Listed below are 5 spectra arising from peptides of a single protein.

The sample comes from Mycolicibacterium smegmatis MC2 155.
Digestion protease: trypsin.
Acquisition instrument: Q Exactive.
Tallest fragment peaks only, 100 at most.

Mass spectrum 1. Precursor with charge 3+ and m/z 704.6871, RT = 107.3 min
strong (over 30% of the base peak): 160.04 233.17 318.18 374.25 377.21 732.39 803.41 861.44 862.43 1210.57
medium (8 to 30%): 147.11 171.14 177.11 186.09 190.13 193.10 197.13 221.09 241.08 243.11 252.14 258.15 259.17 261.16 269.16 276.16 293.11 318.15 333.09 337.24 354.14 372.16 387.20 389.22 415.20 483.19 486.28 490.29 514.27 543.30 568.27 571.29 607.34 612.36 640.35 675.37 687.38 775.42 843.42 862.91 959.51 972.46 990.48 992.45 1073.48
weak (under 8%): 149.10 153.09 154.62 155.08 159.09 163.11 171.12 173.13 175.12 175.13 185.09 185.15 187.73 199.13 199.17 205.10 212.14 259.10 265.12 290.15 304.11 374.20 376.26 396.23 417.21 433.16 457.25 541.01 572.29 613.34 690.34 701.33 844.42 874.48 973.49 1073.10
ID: LFGAPPGYVGYEEGGQLTEK
P(correct): 99%
Annotated peaks: y7 732.39, b3 318.18, a2 233.17, y8 861.44, y3 377.21, y16^2+ 862.43, b8 803.41, y11 1210.57, PPGY internal 415.20, PPGYV internal 514.27, y9 990.48, b7 640.35, y1 147.11, b2 261.16, PPG internal 252.14, a8 775.42, b10 959.51, y4 490.29, PPGYVG internal 571.29, GGQ internal 243.11, PGY internal 318.15, b5 486.28, y6 675.37, EGGQ internal 372.16, y9-H2O 972.46, y2-H2O 258.15, y2 276.16, b4 389.22, y10-H2O^2+ 568.27, y8-H2O 843.42, a7 612.36, y8-NH3 844.42

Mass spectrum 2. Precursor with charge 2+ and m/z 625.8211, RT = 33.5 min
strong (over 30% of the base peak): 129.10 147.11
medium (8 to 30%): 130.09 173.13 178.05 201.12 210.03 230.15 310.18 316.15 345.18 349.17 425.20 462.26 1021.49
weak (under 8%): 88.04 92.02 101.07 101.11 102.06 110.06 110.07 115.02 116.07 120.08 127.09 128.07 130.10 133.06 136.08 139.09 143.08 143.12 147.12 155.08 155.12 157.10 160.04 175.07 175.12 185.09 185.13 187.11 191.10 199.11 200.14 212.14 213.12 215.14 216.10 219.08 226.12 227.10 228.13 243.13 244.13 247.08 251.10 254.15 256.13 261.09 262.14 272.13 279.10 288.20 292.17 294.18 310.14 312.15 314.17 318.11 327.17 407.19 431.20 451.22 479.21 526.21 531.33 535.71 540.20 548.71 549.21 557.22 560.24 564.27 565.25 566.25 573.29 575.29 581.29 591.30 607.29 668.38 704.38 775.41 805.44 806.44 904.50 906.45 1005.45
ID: TKDMALELSDK
P(correct): 99%
Annotated peaks: y1-H2O 129.10, y1 147.11, y9 1021.49, y1-NH3 130.09, LSD internal 316.15, y3 349.17, b2 230.15, y4 462.26, b3 345.18, y2 262.14, DMA internal 318.11, y7 775.41, y5 591.30, y6 704.38, y8 906.45, b3-H2O 327.17, ALE internal 314.17, E immonium 102.06, b2-H2O 212.14, y2-H2O 244.13, DMAL internal 431.20, y10^2+ 575.29, y5-H2O 573.29, D immonium 88.04, b2-NH3 213.12, K immonium 101.11

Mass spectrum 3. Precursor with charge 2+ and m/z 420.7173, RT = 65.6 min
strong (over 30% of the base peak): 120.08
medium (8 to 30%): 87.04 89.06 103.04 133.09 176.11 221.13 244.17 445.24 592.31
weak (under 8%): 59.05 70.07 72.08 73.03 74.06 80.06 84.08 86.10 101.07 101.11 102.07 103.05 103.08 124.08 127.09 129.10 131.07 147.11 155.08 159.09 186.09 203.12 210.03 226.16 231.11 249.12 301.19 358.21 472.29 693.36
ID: FTFSGGPK
P(correct): 99%
Annotated peaks: F immonium 120.08, a2 221.13, y6 592.31, y2 244.17, y5 445.24, y4 358.21, y7 693.36, y3 301.19, y2-H2O 226.16, P immonium 70.07, y1-H2O 129.10, b2 249.12, T immonium 74.06, K-NH3 immonium 84.08, b2-H2O 231.11, y1 147.11, GP-CO internal 127.09, K immonium 101.11, GP internal 155.08

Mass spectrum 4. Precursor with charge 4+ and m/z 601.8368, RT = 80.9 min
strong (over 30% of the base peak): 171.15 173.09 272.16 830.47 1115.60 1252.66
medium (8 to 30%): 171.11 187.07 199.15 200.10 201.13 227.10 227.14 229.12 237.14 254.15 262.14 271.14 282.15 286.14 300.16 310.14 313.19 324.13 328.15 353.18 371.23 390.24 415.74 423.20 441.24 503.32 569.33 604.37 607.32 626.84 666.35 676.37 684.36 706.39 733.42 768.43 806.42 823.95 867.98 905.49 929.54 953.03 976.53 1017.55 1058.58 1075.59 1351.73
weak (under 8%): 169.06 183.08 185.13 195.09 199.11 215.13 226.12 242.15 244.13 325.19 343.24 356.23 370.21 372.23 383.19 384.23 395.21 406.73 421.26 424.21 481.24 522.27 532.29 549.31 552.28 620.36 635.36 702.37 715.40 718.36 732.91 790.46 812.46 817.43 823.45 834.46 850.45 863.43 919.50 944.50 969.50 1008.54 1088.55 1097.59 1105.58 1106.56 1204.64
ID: TAVVEGLAQAIVHGEVPETLKDK
P(correct): 99%
Annotated peaks: b2 173.09, y7 830.47, b3 272.16, y10 1115.60, y11 1252.66, VV-CO internal 171.15, y16^2+ 867.98, y11^2+ 626.84, VE-CO internal 201.13, y14^2+ 768.43, AQ internal 200.10, y5 604.37, y3 390.24, y2 262.14, VEG internal 286.14, VE internal 229.12, y15-NH3^2+ 823.95, y18^2+ 953.03, AQA internal 271.14, y12 1351.73, y7^2+ 415.74, VV internal 199.15, PET internal 328.15, EGL-H2O internal 282.15, AV internal 171.11, EG internal 187.07, y6 733.42, y8 929.54, b3-H2O 254.15, b4 371.23, LAQ internal 313.19, HGE internal 324.13, PE internal 227.10, y4 503.32, EGL internal 300.16, PET-H2O internal 310.14, PETLK internal 569.33, y9 1058.58, y12^2+ 676.37, VH internal 237.14, y19^2+ 1017.55, PETLKD internal 684.36, y7-H2O 812.46, y13^2+ 732.91, LA internal 185.13, LAQA internal 384.23, GLAQ internal 370.21, y2-H2O 244.13, y3-H2O 372.23, PE-CO internal 199.11, EG-H2O internal 169.06, HG internal 195.09, y15-H2O^2+ 823.45, GEVP internal 383.19, y19-H2O^2+ 1008.54, a4 343.24, AIVH internal 421.26, GLA internal 242.15, y10-H2O 1097.59, y6-H2O 715.40, y7-H2O^2+ 406.73

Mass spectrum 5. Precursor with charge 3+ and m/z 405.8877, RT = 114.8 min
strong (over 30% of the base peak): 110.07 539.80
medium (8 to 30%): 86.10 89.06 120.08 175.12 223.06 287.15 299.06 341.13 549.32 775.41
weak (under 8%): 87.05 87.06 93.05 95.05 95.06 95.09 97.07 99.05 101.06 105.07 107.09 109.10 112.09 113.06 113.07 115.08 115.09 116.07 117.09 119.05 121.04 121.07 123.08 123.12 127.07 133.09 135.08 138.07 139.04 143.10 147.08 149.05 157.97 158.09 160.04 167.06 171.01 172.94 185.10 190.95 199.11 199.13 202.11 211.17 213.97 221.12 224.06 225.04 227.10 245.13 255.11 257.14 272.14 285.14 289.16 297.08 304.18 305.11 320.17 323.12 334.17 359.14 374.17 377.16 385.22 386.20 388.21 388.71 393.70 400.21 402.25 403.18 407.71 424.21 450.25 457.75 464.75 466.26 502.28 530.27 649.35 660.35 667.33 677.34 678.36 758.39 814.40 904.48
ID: HFRPEFLNR
P(correct): 99%
Annotated peaks: H immonium 110.07, y8^2+ 539.80, F immonium 120.08, y6 775.41, y1 175.12, L/I immonium 86.10, y4 549.32, y3 402.25, R-NH3 immonium 112.09, FR internal 304.18, y2 289.16, b3-NH3 424.21, b2 285.14, y2-NH3 272.14, y7^2+ 466.26, b6^2+ 407.71, PE internal 227.10, b5^2+ 334.17, FRPE internal 530.27, a2 257.14, y5 678.36, b3^2+ 221.12, p-NH3^3+ 400.21, PEF internal 374.17, PE-CO internal 199.11, y1-NH3 158.09, y6-NH3 758.39, y5-H2O 660.35, b5 667.33, N immonium 87.06, b6 814.40, y7-NH3^2+ 457.75, y6^2+ 388.21, y3-NH3 385.22

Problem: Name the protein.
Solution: ATP-dependent Clp protease ATP-binding subunit ClpC1 (clpC1, A0R574).

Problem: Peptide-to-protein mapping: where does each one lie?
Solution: TAVVEGLAQAIVHGEVPETLKDK (223-245), LFGAPPGYVGYEEGGQLTEK (594-613), HFRPEFLNR (704-712), TKDMALELSDK (744-754), FTFSGGPK (818-825).

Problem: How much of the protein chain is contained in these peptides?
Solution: 8% of the protein: 71 of 848 residues.